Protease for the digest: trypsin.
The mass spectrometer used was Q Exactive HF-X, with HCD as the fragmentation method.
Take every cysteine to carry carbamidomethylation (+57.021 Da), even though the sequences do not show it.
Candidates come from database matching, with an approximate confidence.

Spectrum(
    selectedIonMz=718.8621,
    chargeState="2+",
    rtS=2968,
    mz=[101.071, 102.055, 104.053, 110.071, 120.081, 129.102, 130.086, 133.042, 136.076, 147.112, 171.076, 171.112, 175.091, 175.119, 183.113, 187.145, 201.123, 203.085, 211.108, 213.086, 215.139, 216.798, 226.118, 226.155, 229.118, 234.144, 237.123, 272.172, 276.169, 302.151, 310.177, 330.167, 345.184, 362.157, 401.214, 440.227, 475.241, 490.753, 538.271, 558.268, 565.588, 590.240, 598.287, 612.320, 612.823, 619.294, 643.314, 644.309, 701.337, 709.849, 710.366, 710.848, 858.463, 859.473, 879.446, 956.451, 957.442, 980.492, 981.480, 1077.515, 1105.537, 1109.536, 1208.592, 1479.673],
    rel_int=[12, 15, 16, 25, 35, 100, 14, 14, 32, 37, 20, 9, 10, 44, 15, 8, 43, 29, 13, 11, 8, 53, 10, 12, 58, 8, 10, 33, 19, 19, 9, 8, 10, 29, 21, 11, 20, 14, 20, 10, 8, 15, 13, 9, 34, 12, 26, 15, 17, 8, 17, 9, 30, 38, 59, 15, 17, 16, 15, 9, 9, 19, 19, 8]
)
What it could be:
1. EVVETPMLHPER, firm
Chemical formula: C62H101N17O20S | Calculated monoisotopic mass: 1435.7129 Da | Share of listed intensity explained: 32% | Bonds covered: 7 of 11 | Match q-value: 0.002 | Observed mass: 1435.710 Da | Order not shown by the fragments: E1-V2, P6-L8, P10-E11
Fragment matches: 175.119: y1, 401.214: y3, 538.271: y4, 879.446: y7, 440.227: y7++, 980.492: y8, 490.753: y8++, 1109.536: y9, 1208.592: y10, 229.118: b2, 558.268: b5, 211.108: b2-H2O, 310.177: b3-H2O, 102.055: a1, 201.123: a2, 709.849: parent-H2O++, 330.167: int VET, 104.053: imm(M), 110.071: imm(H)